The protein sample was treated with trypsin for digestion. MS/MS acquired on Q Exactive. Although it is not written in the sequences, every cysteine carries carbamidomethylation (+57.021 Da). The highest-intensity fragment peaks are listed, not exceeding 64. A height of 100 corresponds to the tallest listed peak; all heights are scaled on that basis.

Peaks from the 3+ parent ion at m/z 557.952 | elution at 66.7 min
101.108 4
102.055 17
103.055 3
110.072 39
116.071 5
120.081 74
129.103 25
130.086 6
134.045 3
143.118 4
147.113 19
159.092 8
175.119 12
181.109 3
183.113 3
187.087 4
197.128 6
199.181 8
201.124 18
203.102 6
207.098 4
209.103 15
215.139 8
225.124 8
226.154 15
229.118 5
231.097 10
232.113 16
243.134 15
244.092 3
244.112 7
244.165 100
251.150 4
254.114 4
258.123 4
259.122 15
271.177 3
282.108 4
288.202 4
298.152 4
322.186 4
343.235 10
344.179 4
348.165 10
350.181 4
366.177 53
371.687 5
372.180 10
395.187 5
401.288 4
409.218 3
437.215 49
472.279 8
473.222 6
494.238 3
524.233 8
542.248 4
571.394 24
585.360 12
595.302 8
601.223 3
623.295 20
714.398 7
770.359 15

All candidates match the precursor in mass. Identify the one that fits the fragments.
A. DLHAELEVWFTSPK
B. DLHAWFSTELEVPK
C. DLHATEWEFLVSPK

Which one? B, DLHAWFSTELEVPK. Matched b and y ions stand at 5 for A, 11 for B and 5 for C.

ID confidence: 99%
Fragment matches: {"244.165": "y2", "120.081": "immonium F", "366.177": "b3", "437.215": "b4", "110.072": "immonium H", "129.103": "y1-H2O", "623.295": "b5", "147.113": "y1", "201.124": "a2", "102.055": "immonium E", "243.134": "internal EL", "226.154": "y2-H2O", "770.359": "b6", "209.103": "internal HA", "585.360": "y5", "231.097": "internal TE", "348.165": "b3-H2O", "343.235": "y3", "595.302": "a5", "472.279": "y4", "159.092": "immonium W", "225.124": "internal EL-H2O", "215.139": "internal EL-CO", "714.398": "y6", "473.222": "internal TELE", "130.086": "y1-NH3", "197.128": "internal VP", "203.102": "internal TE-CO", "229.118": "b2", "322.186": "internal LHA", "344.179": "internal TEL", "101.108": "immonium K", "251.150": "internal LH", "542.248": "internal HAWF", "258.123": "internal AW", "409.218": "a4", "181.109": "internal HA-CO"}